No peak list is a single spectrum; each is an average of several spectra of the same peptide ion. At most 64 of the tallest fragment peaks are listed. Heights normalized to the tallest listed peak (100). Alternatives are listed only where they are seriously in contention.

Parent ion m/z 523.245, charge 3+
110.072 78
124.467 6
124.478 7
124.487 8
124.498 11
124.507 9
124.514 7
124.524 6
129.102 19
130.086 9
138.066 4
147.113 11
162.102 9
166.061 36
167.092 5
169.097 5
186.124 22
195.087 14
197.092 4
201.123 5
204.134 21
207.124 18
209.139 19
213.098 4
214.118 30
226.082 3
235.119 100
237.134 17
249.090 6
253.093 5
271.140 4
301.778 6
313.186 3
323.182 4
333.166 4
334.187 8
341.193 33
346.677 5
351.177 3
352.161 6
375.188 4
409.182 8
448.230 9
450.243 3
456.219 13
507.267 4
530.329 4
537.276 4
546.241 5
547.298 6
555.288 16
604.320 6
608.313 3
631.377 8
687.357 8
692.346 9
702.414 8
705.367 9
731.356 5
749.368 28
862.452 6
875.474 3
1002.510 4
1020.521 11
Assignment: M(ox)TSC(cam)NQQATAQALK
Certainty: 90%
Other possibilities: n/a
PTMs: oxidation on M1 and carbamidomethylation on C4
Theoretical neutral mass: 1566.7130 Da
Source protein: Phosphate starvation-inducible protein PsiF (psiF, P0AFM4)
Residues whose order the peaks leave open: M1-T2, S3-Q7, A10-L13
Peak annotations: y1 at 147.11, y5 at 530.33, y6 at 631.38, y7 at 702.41, b2 at 249.09, y1-H2O at 129.10, y1-NH3 at 130.09

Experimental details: Sample organism: Escherichia coli. The technique used to fragment the peptides was HCD.